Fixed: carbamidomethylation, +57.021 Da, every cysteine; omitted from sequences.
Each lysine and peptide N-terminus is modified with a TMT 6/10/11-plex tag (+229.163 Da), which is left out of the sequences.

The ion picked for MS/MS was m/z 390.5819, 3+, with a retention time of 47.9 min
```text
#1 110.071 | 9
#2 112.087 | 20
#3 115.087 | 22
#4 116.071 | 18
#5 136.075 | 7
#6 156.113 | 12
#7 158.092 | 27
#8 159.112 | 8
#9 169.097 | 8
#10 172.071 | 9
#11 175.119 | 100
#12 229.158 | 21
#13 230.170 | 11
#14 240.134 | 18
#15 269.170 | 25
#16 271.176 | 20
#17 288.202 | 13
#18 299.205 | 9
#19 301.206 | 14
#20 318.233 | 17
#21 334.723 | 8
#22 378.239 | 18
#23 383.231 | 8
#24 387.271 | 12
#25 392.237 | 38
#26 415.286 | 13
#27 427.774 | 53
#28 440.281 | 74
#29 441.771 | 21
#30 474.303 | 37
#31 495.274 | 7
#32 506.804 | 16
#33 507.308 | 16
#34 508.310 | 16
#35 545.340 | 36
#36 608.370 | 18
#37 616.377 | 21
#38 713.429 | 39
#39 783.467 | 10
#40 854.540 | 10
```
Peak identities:
175.119,y1 +R
288.202,y2 +L
387.271,y3 +V
474.303,y4 +S
545.340,y5 +A
616.377,y6 +A
713.429,y7 +P
301.206,b1 +A
229.158,b2^2+ +R
783.467,b6
392.237,b6^2+
441.771,b7^2+ +V
158.092,y1-NH3
271.176,y2-NH3
440.281,b2-NH3
269.170,b3-NH3^2+
608.370,b4-NH3
383.231,b6-H2O^2+
169.097,int. PA
240.134,int. PAA
112.087,immonium R-NH3
230.170,tag ion
Peptide matches:
1. ARPAASVLR (0.99)
Formula: C48[13C]4H93N16[15N]O13
Mass error: -0.4 ppm
Intensity explained: 69%
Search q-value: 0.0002
Source protein: LEM domain-containing protein 2 (Lemd2, Q6DVA0)
Location: 82-90
Taxon: Mus musculus
Neutral mass: 1168.724 Da
Residues the ladder does not order: none

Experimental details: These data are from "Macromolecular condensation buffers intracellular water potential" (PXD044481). The sample analysed here came from Mus musculus. Conditions of this sample: material: primary lung fibroblasts; tmt channels: control, hypoosmotic, hyperosmotic, low temperature, high temperature (duplicates) mixed in one run. The protein sample was treated with trypsin for digestion. These are HCD spectra acquired on Q Exactive.